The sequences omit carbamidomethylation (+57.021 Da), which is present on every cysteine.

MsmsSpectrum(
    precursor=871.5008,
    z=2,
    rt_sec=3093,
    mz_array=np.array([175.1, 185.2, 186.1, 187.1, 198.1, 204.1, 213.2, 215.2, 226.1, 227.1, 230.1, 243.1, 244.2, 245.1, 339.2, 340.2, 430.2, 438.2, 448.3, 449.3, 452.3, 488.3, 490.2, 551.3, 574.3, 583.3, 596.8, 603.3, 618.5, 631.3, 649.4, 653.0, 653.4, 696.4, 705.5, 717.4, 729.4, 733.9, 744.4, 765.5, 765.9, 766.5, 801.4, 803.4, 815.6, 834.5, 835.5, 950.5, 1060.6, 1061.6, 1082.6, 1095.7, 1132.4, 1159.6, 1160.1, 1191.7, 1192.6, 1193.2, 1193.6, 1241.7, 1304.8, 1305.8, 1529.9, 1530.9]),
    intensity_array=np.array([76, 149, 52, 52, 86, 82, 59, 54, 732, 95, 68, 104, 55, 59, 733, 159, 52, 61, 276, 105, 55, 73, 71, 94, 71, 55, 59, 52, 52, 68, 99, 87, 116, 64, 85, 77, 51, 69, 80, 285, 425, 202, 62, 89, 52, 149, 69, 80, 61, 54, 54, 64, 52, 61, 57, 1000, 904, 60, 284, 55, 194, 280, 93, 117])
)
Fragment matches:
  204.1 y2 +GK
  448.3 y4 +PF
  618.5 y6 +GL
  705.5 y7 +S
  834.5 y8 +E
  1191.7 y11 +PFI
  1304.8 y12 +L
  653.0 y12++
  1529.9 y14 +PQ
  765.5 y14++
  213.2 b2 +IV
  438.2 b4 +PQ
  551.3 b5 +L
  430.2 y4-H2O
  631.3 b6-NH3
  185.2 a2
  449.3 y4 isotope
  835.5 y8 isotope
  1192.6 y11 isotope
Proposed sequence: IVPQLPFIESGLPFGK
Probability correct: 99%
Precursor error: +3.2 ppm; Cleavages seen: 8 of 15; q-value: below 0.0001; Taxon: Nitrosopumilus maritimus; Residues the ladder does not order: I1-V2, P3-Q4, P6-I8, G11-L12, P13-F14, G15-K16

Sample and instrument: Source organism: Nitrosopumilus maritimus SCM1. Conditions of this sample: strain: SCM1; material: whole cells; medium: trace metal clean medium with 1 mM ammonia. The proteins underwent trypsin digestion. Instrument | Orbitrap Fusion. MS2 resolution: low (0.5 m/z tolerance).